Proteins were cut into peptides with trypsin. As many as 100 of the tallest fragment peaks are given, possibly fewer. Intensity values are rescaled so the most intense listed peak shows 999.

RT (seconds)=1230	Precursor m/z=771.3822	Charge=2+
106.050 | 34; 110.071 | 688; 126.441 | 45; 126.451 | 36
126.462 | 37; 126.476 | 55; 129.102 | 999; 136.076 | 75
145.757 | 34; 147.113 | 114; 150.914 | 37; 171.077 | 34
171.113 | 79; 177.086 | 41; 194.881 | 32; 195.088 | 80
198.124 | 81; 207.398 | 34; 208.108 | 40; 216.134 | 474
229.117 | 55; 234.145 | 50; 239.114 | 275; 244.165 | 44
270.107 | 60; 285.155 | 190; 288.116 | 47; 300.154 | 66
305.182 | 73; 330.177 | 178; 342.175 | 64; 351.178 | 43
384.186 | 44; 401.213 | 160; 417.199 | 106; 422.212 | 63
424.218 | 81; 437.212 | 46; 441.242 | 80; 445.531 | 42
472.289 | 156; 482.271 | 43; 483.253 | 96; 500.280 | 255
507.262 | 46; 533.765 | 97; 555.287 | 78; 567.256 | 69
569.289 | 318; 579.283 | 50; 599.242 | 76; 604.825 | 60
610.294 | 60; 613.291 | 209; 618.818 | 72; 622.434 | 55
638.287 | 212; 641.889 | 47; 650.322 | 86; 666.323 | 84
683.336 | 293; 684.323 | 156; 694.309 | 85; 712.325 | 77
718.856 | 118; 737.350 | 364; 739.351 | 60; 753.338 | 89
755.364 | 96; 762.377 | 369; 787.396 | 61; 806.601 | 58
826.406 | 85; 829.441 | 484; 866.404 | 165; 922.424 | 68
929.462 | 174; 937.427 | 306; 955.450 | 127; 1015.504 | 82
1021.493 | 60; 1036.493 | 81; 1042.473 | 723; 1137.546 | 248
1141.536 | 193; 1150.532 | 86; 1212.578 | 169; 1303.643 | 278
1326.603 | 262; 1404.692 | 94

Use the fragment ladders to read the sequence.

The precursor, m/z 771.3822 with charge state 2+, has neutral mass 1540.750 Da.

The y series is read from the C-terminus and starts from water plus a proton (19.018):
y1 106.050: +87.032 = S
y2 177.086: +71.036 = A
y? 613.291: +436.205 = an unread stretch
y? 684.323: +71.032 = A
y? 755.364: +71.041 = A
y? 826.406: +71.042 = A
y? 955.450: +129.044 = E
y? 1042.473: +87.023 = S
y? 1141.536: +99.063 = V
y? 1212.578: +71.042 = A
y? 1326.603: +114.025 = N
From the last y ion to the whole peptide (MH+): 215.15 = an unread stretch

Start at 1.007 (a proton) and follow the b series from the N-terminus:
b2 216.134: +215.127 = perhaps K + S (order unknown)
b3 330.177: +114.043 = N
b4 401.213: +71.036 = A
b5 500.280: +99.067 = V
b? 787.396: +287.116 = perhaps T + W (order unknown)
b? 929.462: +142.066 = a gap consistent with A + A
b? 1137.546: +208.084 = perhaps A + H (order unknown)

Joining the ladders at b 1137.546 and y 177.086: 228.13 = an unread stretch

So far the sequence reads [215.127 Da]NAVSEAAA[208.084 Da][228.13 Da]AS, with masses in place of the unread parts.

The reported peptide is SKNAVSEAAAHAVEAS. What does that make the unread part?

215.127 Da is SK, whose residues add up to 215.127.
208.084 Da is HA, whose residues add up to 208.096.
228.13 Da is VE, whose residues add up to 228.111.
Peptide mass: 1540.748 Da (calculated).

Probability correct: 99%
Annotation:
* 106.05 = y1
* 177.09 = y2
* 613.29 = y6
* 684.32 = y7
* 755.36 = y8
* 826.41 = y9
* 955.45 = y10
* 1042.47 = y11
* 1141.54 = y12
* 1212.58 = y13
* 1326.60 = y14
* 216.13 = b2
* 330.18 = b3
* 401.21 = b4
* 500.28 = b5
* 787.40 = b8
* 929.46 = b10
* 533.77 = b11^2
* 1137.55 = b12
* 569.29 = b12^2
* 618.82 = b13^2
* 683.34 = b14^2
* 718.86 = b15^2
* 288.12 = y3-H2O
* 666.32 = y7-H2O
* 737.35 = y8-H2O
* 937.43 = y10-H2O
* 198.12 = b2-H2O
* 384.19 = b4-NH3
* 482.27 = b5-H2O
* 483.25 = b5-NH3
* 610.29 = b13-NH3^2
* 762.38 = precursor-H2O^2
* 171.11 = int AV
* 229.12 = int VE
* 285.16 = int NAV
* 300.15 = int AVE
* 351.18 = int AAAH
* 437.21 = int HAVE
* 110.07 = immonium H